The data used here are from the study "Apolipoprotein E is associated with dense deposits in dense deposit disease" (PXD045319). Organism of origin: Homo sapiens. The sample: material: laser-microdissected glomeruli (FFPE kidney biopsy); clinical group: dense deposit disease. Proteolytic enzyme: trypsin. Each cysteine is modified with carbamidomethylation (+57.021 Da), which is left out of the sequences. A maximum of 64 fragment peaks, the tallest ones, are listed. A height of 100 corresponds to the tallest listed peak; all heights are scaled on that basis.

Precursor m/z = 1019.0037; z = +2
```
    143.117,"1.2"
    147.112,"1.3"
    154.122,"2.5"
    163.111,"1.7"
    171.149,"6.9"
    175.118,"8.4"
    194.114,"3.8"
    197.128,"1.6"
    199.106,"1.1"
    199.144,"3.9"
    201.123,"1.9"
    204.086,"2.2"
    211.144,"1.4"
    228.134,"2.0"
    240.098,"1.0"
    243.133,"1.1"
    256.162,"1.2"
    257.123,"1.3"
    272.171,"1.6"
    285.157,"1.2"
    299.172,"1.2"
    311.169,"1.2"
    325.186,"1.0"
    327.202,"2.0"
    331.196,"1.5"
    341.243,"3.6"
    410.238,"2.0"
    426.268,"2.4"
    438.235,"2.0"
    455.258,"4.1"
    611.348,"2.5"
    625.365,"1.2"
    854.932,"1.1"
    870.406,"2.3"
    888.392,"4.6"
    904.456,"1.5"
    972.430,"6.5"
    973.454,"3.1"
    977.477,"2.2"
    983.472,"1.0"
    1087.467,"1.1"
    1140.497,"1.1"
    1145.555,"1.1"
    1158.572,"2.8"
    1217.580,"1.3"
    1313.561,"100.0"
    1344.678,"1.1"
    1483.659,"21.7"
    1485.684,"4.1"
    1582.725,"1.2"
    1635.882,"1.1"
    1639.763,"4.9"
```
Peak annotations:
| m/z | ion |
|---|---|
| 171.149 | a2 |
| 175.118 | y1 |
| 199.144 | b2 |
| 201.123 | int. SI |
| 211.144 | int. IP |
| 257.123 | int. AQG |
| 285.157 | int. QGV |
| 299.172 | int. VAQ |
| 327.202 | int. GVGI |
| 438.235 | b5-NH3 |
| 455.258 | b5 |
| 611.348 | b7 |
| 972.430 | y8 |
| 1087.467 | y9 |
| 1313.561 | y11 |
| 1483.659 | y13 |
| 1582.725 | y14 |
| 1639.763 | y15 |
Candidate sequences: {"VVAQGVGIPEDSIFTM(diox)ADR": 0.85, "something else": 0.15}
Calculated mass: 2035.9885 Da; Precursor error: +2.2 ppm; Intensity explained: 73%; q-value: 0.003; Protein's organism: Homo sapiens